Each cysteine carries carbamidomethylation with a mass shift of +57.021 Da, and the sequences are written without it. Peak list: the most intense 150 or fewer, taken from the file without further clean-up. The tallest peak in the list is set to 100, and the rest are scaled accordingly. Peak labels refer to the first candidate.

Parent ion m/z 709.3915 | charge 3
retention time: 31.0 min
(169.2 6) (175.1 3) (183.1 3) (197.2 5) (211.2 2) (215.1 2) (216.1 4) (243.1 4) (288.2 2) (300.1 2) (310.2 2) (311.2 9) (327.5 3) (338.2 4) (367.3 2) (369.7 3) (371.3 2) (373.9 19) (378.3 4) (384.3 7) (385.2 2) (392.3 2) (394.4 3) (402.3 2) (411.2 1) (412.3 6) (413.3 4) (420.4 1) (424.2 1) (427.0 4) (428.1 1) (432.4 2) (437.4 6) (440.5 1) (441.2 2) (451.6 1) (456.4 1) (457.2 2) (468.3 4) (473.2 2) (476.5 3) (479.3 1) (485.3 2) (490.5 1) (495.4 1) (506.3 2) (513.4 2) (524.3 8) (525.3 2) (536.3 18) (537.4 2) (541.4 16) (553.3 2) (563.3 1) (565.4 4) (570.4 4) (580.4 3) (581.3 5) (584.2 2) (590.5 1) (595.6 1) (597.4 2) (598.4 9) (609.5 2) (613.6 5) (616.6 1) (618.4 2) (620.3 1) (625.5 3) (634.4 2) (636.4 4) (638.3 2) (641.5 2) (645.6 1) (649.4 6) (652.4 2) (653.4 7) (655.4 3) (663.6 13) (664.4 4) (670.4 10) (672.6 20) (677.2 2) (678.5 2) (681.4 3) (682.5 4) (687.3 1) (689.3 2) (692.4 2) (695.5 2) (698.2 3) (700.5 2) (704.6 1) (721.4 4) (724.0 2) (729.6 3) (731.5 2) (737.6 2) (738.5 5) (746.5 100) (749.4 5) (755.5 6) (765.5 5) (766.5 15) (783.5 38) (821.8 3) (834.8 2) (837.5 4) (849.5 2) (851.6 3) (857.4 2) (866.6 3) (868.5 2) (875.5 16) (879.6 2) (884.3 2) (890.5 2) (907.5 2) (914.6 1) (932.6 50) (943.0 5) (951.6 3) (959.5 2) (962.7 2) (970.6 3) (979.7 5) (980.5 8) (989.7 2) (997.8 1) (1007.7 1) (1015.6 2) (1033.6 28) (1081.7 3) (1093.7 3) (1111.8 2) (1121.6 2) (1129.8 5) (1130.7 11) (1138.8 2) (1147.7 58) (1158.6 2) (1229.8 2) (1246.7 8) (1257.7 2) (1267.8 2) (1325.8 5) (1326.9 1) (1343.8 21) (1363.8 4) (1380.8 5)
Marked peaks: {"175.1": "y1", "338.2": "y2", "373.9": "y6 2+", "437.4": "y3", "485.3": "b4", "536.3": "y4", "537.4": "y4 M+1", "649.4": "y5", "663.6": "y12-H2O 2+", "670.4": "b6", "672.6": "y12 2+", "746.5": "y6", "765.5": "b7-H2O", "766.5": "b7-NH3", "783.5": "b7", "875.5": "y7", "932.6": "y8", "979.7": "b9", "1033.6": "y9", "1093.7": "b10", "1130.7": "y10-NH3", "1147.7": "y10", "1246.7": "y11", "1343.8": "y12", "1380.8": "b13"}
Possible identities:
- IEKNQGIPVNTGEPIVVYR (confidence 0.99)
Modified residues: none
Molecular formula: C95H156N26O29
Theoretical neutral mass: 2125.1532 Da
Mass error: -0.2 ppm
Bond coverage: 14 of 18
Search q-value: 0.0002
Residues the ladder does not order: I1-N4, Q5-G6

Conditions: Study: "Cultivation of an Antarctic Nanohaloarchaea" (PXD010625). Recorded for this sample: run type: fraction series; organism: Candidatus Nanohaloarchaeum antarcticus with Halorubrum lacusprofundi (enrichment co-culture); material: cells (whole cell protein extract); extract: SDS-PAGE gel slice, in-gel trypsin digest; fraction: gel slice 95-175 kDa. Digested with trypsin. Note that the instrument was Orbitrap Fusion Lumos. Fragments were measured at unit resolution, so match them within 0.5 m/z.